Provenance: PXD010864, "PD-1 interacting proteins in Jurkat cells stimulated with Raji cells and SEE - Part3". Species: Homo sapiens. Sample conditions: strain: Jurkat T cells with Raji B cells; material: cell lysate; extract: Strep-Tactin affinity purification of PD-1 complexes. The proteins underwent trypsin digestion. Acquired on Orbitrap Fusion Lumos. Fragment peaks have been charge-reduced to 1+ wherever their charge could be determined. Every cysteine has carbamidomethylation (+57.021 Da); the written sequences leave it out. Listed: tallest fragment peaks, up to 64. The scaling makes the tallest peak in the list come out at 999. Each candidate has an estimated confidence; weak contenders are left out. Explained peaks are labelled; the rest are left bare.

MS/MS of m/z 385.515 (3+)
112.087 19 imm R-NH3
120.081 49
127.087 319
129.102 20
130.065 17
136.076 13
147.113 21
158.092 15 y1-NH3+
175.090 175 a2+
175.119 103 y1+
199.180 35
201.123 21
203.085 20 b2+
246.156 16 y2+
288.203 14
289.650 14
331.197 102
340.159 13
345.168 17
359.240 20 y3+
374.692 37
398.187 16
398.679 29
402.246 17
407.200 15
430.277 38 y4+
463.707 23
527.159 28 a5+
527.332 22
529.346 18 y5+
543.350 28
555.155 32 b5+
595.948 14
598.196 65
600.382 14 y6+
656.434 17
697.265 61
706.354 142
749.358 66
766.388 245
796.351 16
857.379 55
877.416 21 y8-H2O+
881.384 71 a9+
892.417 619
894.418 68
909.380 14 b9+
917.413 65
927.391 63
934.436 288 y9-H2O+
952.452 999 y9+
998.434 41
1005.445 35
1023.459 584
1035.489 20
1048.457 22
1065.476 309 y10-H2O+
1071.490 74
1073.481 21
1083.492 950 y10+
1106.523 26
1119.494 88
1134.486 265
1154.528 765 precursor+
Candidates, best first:
1) AMGEQAVALAR plus a calcium ion in place of two protons (+37.947 Da), site not determined (prob. 90%)
Organism: Homo sapiens; Neutral mass: 1153.523 Da